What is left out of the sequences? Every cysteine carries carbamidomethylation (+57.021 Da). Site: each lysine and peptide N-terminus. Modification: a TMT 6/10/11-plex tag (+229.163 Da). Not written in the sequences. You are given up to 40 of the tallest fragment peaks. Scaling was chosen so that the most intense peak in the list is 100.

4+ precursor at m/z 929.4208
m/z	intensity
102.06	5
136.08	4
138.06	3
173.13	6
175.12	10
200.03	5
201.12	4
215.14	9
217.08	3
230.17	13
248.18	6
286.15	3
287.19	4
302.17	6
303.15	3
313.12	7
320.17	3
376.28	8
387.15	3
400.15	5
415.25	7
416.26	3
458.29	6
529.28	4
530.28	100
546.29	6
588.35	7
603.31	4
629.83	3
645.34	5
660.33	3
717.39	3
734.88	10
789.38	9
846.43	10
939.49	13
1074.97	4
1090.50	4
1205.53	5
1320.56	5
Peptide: unknown

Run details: The material is from Homo sapiens. Conditions of this sample: strain: MCF-7; material: cells; mixed conditions: estrogen; estrogen plus rapamycin. What were the spectra measured on? Q Exactive.